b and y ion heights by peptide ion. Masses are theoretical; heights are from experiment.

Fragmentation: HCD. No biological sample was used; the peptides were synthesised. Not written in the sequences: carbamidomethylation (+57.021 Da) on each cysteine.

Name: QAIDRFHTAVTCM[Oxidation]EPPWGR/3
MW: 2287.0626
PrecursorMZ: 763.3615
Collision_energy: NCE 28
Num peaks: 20
175.1190 10 y1+
232.1404 10 y2+
306.6663 15 y5++
434.7249 10 b7++
485.2487 15 b8++
515.2725 10 y4+
520.7672 35 b9++
524.7206 10 y8++
570.3015 30 b10++
575.2444 10 y9++
612.3253 100 y5+
741.3679 15 y6+
774.3583 10 b13++
838.8796 25 b14++
888.4033 20 y7+
988.4487 10 y16++
1044.9907 10 y17++
1048.4338 15 y8+
1149.4816 35 y9+
1248.5500 10 y10+

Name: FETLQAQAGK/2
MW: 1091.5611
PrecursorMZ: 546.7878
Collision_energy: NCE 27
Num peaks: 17
147.1128 3 y1+
204.1343 9 y2+
275.1714 14 y3+
277.1183 65 b2+
301.6665 1 y6++
358.2085 2 y7++
378.1660 21 b3+
403.2299 9 y4+
408.7323 5 y8++
474.2671 31 y5+
491.2500 2 b4+
602.3256 41 y6+
619.3086 1 b5+
690.3457 1 b6+
715.4097 28 y7+
816.4574 100 y8+
945.5000 11 y9+

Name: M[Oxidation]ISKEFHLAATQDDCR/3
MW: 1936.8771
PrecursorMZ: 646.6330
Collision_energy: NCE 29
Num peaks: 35
175.1190 11 y1+
261.1267 21 b2+
335.1496 71 y2+
348.1588 5 b3+
376.6860 4 b6++
397.6585 2 y6++
445.2155 59 b7++
450.1765 18 y3+
476.2537 3 b4+
501.7575 34 b8++
525.2377 3 y9++
537.2761 29 b9++
565.2035 16 y4+
572.7946 14 b10++
593.7671 8 y10++
605.2963 6 b5+
623.3184 5 b11++
667.3013 7 y11++
693.2621 25 y5+
731.8226 6 y12++
744.8612 4 b13++
752.3647 10 b6+
794.3098 51 y6+
795.8701 12 y13++
802.3747 13 b14++
839.3861 49 y14++
865.3469 70 y7+
889.4236 16 b7+
895.9282 7 y15++
936.3840 100 y8+
1002.5077 2 b8+
1049.4680 32 y9+
1144.5819 2 b10+
1186.5270 4 y10+
1333.5953 3 y11+

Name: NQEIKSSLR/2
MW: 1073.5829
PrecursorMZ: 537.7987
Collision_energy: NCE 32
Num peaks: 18
175.1190 19 y1+
243.1088 68 b2+
288.2030 3 y2+
295.6847 3 y5++
352.2267 4 y6++
372.1514 55 b3+
375.2350 13 y3+
416.7480 9 y7++
462.2671 72 y4+
480.7773 21 y8++
485.2354 7 b4+
590.3621 83 y5+
700.3624 2 b6+
703.4461 71 y6+
787.3945 2 b7+
832.4887 100 y7+
900.4785 3 b8+
960.5472 2 y8+

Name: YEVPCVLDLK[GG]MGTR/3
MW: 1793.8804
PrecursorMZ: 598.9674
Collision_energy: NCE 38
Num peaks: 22
175.1190 12 y1+
276.1666 3 y2+
293.1132 100 b2+
333.1881 21 y3+
353.6869 3 y5++
392.1816 6 b3+
410.2289 3 y6++
464.2286 47 y4+
489.2344 1 b4+
524.2844 3 y8++
649.2650 3 b5+
653.8339 2 y10++
702.3604 15 y11++
706.3665 33 y5+
748.3334 2 b6+
751.8945 2 y12++
819.4506 42 y6+
934.4775 56 y7+
1047.5615 57 y8+
1146.6300 35 y9+
1306.6606 19 y10+
1403.7134 4 y11+

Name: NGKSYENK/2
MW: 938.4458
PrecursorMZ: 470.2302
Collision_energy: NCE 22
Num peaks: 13
147.1128 20 y1+
172.0717 5 b2+
261.1557 74 y2+
300.1666 6 b3+
384.6980 35 y6++
387.1987 5 b4+
390.1983 5 y3+
413.2087 39 y7++
553.2617 9 y4+
640.2937 100 y5+
679.3046 62 b6+
768.3887 6 y6+
793.3475 8 b7+

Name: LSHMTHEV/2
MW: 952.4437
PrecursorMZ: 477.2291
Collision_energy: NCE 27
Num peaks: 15
118.0863 10 y1+
201.1234 18 b2+
247.1288 10 y2+
338.1823 20 b3+
354.1683 31 b6++
377.1711 100 y6++
384.1878 14 y3+
418.6896 64 b7++
420.6871 83 y7++
469.2228 14 b4+
485.2354 26 y4+
616.2759 38 y5+
707.3293 14 b6+
753.3348 21 y6+
840.3669 14 y7+

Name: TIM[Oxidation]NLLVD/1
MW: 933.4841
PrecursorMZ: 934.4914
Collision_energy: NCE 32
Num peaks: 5
215.1390 15 b2+
362.1744 46 b3+
476.2173 54 b4+
589.3014 100 b5+
702.3855 16 b6+

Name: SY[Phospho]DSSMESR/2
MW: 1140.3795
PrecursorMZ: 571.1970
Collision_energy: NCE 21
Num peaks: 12
175.1190 11 y1+
262.1510 39 y2+
331.0690 75 b2+
391.1936 38 y3+
446.0959 47 b3+
522.2341 38 y4+
533.1279 24 b4+
609.2661 45 y5+
620.1600 5 b5+
696.2981 40 y6+
811.3251 100 y7+
880.2430 11 b7+